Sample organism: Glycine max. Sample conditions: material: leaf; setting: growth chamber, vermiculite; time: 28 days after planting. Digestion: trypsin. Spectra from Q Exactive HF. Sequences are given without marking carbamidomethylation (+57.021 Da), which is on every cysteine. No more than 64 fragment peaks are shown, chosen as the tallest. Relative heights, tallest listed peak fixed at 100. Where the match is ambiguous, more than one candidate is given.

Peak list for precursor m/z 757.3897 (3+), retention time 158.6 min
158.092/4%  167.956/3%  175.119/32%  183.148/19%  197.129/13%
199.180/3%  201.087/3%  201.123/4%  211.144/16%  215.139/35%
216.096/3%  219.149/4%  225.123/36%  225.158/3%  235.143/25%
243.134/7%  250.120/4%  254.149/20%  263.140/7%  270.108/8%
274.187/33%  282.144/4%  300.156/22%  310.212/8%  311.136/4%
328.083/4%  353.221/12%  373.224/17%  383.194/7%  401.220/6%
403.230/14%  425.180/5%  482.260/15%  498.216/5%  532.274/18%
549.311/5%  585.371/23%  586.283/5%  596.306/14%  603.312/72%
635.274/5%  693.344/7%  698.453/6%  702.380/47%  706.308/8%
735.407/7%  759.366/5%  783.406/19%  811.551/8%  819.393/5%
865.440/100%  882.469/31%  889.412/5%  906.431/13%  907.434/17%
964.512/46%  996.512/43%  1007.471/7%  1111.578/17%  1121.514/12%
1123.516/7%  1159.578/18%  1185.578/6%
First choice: FPGVPGDLVNYFVYVAEEVR
Reliability: high, 99%
Bonds covered: 13 of 19 | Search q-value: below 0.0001 | Protein: glutamate synthase (ferredoxin) (LOC548016, I1N8S9) | Species: Glycine max | Observed mass: 2269.147 Da | Residues the ladder does not order: F1-V4, P5-L8
Assignments: y1 = 175.119 | y2 = 274.187 | y3 = 403.230 | y4 = 532.274 | y5 = 603.312 | y6 = 702.380 | y7 = 865.440 | y8 = 964.512 | y9 = 1111.578 | b4 = 401.220 | b8 = 783.406 | b9 = 882.469 | b10 = 996.512 | b11 = 1159.578 | y1-NH3 = 158.092 | y5-NH3 = 586.283 | a4 = 373.224 | int. VP = 197.129 | int. AE = 201.087 | int. VY-CO = 235.143 | int. PGV = 254.149 | int. VY = 263.140 | int. PGD = 270.108 | int. PGDL = 383.194 | int. NYF = 425.180 | int. PGDLV = 482.260 | int. PGDLVN = 596.306
Further peaks fit a co-eluting peptide: ELGVPIVMHDYLTGGFTANTSLAHYCR [z=4] - b2 = 243.134 | b3 = 300.156 | y3 = 498.216 | y4 = 635.274 | y5 = 706.308 | y6 = 819.393 | y7 = 906.431 | y8 = 1007.471 | y9 = 1121.514